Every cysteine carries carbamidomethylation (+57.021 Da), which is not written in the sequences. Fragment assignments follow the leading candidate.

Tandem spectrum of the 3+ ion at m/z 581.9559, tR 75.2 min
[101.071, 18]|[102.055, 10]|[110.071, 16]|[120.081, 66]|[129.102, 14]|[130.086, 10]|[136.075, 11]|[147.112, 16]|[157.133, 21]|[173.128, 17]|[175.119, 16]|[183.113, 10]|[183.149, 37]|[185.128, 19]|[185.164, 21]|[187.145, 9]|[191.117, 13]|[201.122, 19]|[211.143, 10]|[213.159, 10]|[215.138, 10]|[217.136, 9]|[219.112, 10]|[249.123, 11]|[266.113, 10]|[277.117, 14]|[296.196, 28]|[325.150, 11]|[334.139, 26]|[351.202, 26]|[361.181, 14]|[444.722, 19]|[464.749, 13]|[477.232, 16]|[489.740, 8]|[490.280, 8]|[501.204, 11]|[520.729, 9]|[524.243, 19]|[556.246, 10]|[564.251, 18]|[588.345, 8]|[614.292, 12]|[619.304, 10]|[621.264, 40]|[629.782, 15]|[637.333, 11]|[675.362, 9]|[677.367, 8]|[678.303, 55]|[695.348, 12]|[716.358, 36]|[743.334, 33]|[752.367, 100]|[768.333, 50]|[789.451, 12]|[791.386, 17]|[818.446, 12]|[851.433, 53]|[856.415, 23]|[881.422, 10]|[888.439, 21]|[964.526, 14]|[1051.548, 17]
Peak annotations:
147.112 y(1) +K
477.232 y(5)
678.303 y(7) +NS
791.386 y(8) +I
888.439 y(9) +P
444.722 y(9) 2+
501.204 b(4)
614.292 b(5) +L
743.334 b(6) +E
856.415 b(7) +L
129.102 y(1)-H2O
130.086 y(1)-NH3
102.055 imm(E)
110.071 imm(H)
120.081 imm(F)
Best candidate: FSHELELPINSSGGEK
Est. probability: 99%
Mass error: -0.9 ppm | Neutral mass: 1742.846 Da | Order taken from the database: F1-E4, N10-S11, S12-E15

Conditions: Digestion protease: trypsin. Precursor fragmentation: HCD.